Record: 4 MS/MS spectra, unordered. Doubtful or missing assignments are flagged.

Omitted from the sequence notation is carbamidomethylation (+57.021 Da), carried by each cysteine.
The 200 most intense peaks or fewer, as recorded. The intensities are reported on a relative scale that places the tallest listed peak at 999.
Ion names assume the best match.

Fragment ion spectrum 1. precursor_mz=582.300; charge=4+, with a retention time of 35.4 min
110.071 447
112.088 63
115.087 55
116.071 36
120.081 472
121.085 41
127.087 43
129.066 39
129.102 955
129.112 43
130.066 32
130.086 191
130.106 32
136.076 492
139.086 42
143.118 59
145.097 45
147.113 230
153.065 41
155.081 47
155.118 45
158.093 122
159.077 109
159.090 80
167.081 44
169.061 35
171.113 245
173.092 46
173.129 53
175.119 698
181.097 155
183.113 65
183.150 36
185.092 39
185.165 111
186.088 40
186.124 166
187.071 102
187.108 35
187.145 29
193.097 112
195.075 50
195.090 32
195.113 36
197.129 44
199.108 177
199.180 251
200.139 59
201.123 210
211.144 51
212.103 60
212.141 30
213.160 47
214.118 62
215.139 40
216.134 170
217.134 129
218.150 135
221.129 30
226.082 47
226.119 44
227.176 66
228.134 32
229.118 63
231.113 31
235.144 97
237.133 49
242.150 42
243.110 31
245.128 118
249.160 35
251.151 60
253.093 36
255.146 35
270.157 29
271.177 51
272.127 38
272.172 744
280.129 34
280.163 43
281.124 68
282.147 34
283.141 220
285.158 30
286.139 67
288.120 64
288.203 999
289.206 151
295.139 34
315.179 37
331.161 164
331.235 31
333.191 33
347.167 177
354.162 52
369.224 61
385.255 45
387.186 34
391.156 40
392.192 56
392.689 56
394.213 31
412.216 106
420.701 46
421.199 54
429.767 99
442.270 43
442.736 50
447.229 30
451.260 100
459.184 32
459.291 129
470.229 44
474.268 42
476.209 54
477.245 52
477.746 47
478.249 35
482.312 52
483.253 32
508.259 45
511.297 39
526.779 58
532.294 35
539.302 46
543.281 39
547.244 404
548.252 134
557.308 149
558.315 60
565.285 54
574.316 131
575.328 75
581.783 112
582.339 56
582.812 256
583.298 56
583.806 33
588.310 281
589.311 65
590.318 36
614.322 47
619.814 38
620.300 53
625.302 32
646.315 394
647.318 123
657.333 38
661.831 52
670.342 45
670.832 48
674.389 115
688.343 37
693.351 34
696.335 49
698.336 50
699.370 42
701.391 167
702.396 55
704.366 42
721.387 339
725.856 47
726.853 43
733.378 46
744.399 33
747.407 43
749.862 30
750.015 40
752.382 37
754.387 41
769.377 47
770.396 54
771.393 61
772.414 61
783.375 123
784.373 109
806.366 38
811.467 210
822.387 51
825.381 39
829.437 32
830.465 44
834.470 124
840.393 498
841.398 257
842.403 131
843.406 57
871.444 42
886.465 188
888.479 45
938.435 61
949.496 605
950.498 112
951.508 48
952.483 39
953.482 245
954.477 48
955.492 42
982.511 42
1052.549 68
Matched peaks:
| m/z | ion |
|---|---|
| 110.071 | imm H |
| 112.088 | imm R-NH3 |
| 120.081 | imm F |
| 121.085 | imm F iso1 |
| 158.093 | y1-NH3 |
| 175.119 | y1 |
| 212.141 | b2-H2O |
| 286.139 | int GEV |
| 288.120 | int TGE |
| 347.167 | y3 |
| 387.186 | int TGEV |
| 392.192 | y7 2+ |
| 412.216 | int PTVN |
| 420.701 | y8 2+ |
| 421.199 | y8 2+ iso1 |
| 447.229 | y13 3+ |
| 459.184 | y4-NH3 |
| 474.268 | b4 |
| 476.209 | y4 |
| 477.245 | y9 2+ |
| 477.746 | y9 2+ iso1 |
| 478.249 | y9 2+ iso2 |
| 526.779 | y10 2+ |
| 547.244 | y5 |
| 548.252 | y5 iso1 |
| 557.308 | b5-H2O |
| 558.315 | b5-H2O iso1 |
| 619.814 | y12 2+ |
| 646.315 | y6 |
| 647.318 | y6 iso1 |
| 670.342 | y13 2+ |
| 674.389 | b6 |
| 769.377 | y15 2+ |
| 783.375 | y7 |
| 784.373 | y7 iso1 |
| 822.387 | y8-H2O |
| 840.393 | y8 |
| 841.398 | y8 iso1 |
| 842.403 | y8 iso2 |
| 843.406 | y8 iso3 |
| 953.482 | y9 |
| 1052.549 | y10 |
Match: KTFPTVNPTTGEVIGHVAEGDR at M+1 (possible); KTFPTVN[Deamidated]PTTGEVIGHVAEGDR (unlikely)
Deamidation and a 13C precursor both add about 1 Da.
Protein's organism: Homo sapiens

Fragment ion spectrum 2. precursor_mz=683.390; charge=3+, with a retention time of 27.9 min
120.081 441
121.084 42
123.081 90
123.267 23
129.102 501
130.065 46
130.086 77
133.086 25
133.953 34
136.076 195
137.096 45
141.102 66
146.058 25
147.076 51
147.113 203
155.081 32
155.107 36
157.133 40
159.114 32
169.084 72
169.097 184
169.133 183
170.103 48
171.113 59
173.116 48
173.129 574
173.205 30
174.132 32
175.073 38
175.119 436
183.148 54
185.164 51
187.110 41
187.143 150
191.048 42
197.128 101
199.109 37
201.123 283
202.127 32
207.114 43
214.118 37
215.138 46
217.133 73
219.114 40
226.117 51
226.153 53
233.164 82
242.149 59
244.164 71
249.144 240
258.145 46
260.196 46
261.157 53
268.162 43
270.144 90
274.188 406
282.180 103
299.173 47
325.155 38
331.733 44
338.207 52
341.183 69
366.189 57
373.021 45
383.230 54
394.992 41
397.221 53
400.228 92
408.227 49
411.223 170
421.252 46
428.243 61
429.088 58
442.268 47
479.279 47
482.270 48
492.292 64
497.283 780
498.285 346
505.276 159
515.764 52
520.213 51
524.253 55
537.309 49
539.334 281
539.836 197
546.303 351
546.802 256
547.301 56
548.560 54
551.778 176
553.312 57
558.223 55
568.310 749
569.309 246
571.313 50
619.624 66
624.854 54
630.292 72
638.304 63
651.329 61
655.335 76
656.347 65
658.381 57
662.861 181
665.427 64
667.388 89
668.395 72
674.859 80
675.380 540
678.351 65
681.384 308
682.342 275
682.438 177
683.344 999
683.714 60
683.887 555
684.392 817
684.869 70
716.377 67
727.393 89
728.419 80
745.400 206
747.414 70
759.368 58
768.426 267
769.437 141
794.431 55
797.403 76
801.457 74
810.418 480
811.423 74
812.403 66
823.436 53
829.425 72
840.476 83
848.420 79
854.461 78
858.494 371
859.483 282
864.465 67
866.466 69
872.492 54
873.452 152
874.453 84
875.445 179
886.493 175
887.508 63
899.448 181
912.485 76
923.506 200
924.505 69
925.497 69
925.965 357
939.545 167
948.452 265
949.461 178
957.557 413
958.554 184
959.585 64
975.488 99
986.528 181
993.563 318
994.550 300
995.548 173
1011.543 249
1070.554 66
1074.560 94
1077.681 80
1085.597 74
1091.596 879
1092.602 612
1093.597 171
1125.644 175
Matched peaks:
| m/z | ion |
|---|---|
| 175.119 | y1 |
| 282.180 | int PAL |
| 299.173 | int IAN |
| 366.189 | y3-NH3 |
| 411.223 | int PALE |
| 479.279 | b9 2+ |
| 546.303 | y10 2+ |
| 546.802 | y10 2+ iso1 |
| 547.301 | y10 2+ iso2 |
| 658.381 | b6 |
| 675.380 | b13-H2O 2+ |
| 681.384 | y6 |
| 727.393 | b7-H2O |
| 745.400 | b7 |
| 810.418 | y7 |
| 811.423 | y7 iso1 |
| 840.476 | b8-H2O |
| 858.494 | b8 |
| 923.506 | y8 |
| 924.505 | y8 iso1 |
| 939.545 | b9-H2O |
| 957.557 | b9 |
| 958.554 | b9 iso1 |
| 994.550 | y9 |
| 995.548 | y9 iso1 |
| 1074.560 | y10-NH3 |
| 1091.596 | y10 |
| 1092.602 | y10 iso1 |
| 1093.597 | y10 iso2 |
| 1125.644 | b11 |
Match: KISSIQ[Deamidated]SIVPALEIANAHR (confident)
PTMs: deamidation on Q6; Formula: C90H154N26O28; Share of listed intensity explained: 28%; Protein's organism: Homo sapiens

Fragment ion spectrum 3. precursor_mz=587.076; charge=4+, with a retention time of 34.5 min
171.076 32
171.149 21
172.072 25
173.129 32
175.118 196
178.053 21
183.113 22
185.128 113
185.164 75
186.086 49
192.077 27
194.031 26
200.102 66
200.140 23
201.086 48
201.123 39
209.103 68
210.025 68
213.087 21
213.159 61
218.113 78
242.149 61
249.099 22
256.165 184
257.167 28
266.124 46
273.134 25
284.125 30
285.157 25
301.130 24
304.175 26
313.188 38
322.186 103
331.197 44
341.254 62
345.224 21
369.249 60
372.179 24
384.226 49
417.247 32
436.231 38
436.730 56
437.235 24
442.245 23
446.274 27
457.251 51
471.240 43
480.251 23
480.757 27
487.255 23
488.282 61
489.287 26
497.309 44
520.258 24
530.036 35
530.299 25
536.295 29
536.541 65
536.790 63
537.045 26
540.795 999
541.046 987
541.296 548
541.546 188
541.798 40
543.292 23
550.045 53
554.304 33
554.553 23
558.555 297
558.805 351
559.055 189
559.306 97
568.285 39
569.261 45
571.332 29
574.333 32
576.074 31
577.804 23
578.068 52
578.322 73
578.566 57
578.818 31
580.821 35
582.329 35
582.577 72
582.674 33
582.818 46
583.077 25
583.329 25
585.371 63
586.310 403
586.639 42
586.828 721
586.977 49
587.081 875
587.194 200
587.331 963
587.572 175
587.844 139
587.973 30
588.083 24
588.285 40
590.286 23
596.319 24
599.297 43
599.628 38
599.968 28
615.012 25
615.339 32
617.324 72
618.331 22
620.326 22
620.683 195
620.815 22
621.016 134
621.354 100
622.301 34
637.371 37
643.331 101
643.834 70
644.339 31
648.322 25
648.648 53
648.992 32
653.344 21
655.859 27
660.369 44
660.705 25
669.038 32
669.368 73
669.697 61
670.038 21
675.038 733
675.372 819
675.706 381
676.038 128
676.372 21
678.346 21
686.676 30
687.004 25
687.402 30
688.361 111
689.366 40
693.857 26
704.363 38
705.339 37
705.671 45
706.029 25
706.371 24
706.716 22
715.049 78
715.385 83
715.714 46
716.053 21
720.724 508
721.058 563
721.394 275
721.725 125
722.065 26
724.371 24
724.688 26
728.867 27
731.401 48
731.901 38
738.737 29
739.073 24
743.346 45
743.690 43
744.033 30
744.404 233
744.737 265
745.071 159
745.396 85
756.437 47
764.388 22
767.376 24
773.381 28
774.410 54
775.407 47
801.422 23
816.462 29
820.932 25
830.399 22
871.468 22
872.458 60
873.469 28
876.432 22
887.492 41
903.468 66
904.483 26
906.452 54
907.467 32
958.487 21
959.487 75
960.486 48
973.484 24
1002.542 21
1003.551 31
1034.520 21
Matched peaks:
| m/z | ion |
|---|---|
| 175.118 | y1 |
| 185.128 | b2 |
| 304.175 | b3-H2O |
| 322.186 | b3 |
| 345.224 | y3 |
| 442.245 | b7 2+ |
| 446.274 | y4 |
| 530.299 | y9 2+ |
| 536.295 | b9 2+ |
| 540.795 | y18 4+ |
| 541.046 | y18 4+ iso1 |
| 541.296 | y18 4+ iso2 |
| 541.546 | y18 4+ iso3 |
| 558.555 | y19 4+ |
| 558.805 | y19 4+ iso1 |
| 559.055 | y19 4+ iso2 |
| 559.306 | y19 4+ iso3 |
| 574.333 | y5 |
| 580.821 | y10 2+ |
| 582.329 | precursor-H2O 4+ |
| 582.577 | precursor-NH3 4+ |
| 582.674 | y15 3+ |
| 586.828 | precursor 4+ |
| 587.081 | precursor 4+ iso1 |
| 587.331 | precursor 4+ iso2 |
| 599.297 | b5 |
| 620.683 | y16 3+ |
| 621.016 | y16 3+ iso1 |
| 621.354 | y16 3+ iso2 |
| 637.371 | y11 2+ |
| 675.038 | y17 3+ |
| 675.372 | y17 3+ iso1 |
| 675.706 | y17 3+ iso2 |
| 676.038 | y17 3+ iso3 |
| 678.346 | b12-NH3 2+ |
| 687.402 | y6 |
| 720.724 | y18 3+ |
| 721.058 | y18 3+ iso1 |
| 721.394 | y18 3+ iso2 |
| 721.725 | y18 3+ iso3 |
| 731.401 | y13 2+ |
| 731.901 | y13 2+ iso1 |
| 744.404 | y19 3+ |
| 744.737 | y19 3+ iso1 |
| 745.071 | y19 3+ iso2 |
| 816.462 | y7 |
| 820.932 | b14-NH3 2+ |
| 1003.551 | y17-NH3 2+ |
Match: LAHYNKRSTITSREIQTAVR at M+1 (probable)
PTMs: none; Formula: C100H170N34O31; Share of listed intensity explained: 64%

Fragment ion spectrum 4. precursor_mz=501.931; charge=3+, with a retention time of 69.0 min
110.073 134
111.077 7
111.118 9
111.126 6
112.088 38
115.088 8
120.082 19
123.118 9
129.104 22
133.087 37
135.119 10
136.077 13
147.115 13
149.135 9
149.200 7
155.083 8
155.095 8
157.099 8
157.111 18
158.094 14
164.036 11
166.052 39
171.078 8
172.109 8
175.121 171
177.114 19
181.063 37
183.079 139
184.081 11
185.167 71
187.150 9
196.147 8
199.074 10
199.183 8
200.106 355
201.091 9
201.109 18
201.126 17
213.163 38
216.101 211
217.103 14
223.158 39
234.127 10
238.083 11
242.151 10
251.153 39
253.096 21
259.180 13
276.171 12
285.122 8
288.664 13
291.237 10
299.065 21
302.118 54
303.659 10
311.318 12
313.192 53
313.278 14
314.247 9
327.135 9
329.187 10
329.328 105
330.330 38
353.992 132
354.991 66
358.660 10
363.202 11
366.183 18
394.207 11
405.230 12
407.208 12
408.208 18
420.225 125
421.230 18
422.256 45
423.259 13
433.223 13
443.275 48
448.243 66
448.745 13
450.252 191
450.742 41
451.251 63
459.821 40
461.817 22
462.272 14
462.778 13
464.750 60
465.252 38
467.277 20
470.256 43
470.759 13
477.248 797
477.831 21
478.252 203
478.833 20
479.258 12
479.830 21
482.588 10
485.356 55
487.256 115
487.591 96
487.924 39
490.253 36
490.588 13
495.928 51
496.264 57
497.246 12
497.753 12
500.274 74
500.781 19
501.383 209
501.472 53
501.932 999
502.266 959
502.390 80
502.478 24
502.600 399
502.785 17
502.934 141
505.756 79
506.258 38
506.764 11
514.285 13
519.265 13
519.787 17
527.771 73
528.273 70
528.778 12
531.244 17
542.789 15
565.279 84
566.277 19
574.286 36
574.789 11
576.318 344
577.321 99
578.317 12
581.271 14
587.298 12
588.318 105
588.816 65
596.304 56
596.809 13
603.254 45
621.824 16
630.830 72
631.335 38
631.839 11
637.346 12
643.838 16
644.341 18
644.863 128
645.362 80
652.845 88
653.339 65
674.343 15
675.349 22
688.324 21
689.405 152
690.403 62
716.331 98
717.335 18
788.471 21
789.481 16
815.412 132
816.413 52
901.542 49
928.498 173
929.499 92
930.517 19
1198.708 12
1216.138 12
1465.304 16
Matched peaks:
| m/z | ion |
|---|---|
| 112.088 | imm R-NH3 |
| 157.111 | y1-H2O |
| 158.094 | y1-NH3 |
| 175.121 | y1 |
| 276.171 | y2 |
| 288.664 | y6 2+ |
| 363.202 | y3 |
| 420.225 | y4 |
| 421.230 | y4 iso1 |
| 477.248 | y5 |
| 478.252 | y5 iso1 |
| 479.258 | y5 iso2 |
| 495.928 | precursor-H2O 3+ |
| 496.264 | precursor-NH3 3+ |
| 501.932 | precursor 3+ |
| 502.266 | precursor 3+ iso1 |
| 502.600 | precursor 3+ iso2 |
| 502.934 | precursor 3+ iso3 |
| 576.318 | y6 |
| 577.321 | y6 iso1 |
| 689.405 | y7 |
| 690.403 | y7 iso1 |
| 788.471 | y8 |
| 789.481 | y8 iso1 |
Match: [Carbamyl]-SDIDEIVLVGGSTR (confident)
PTMs: carbamylation on the N-terminus; Formula: C62H106N18O25; Share of listed intensity explained: 44%; Protein's organism: Homo sapiens

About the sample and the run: Origin (species): Homo sapiens. The protease here was trypsin. Fragmentation was done with HCD.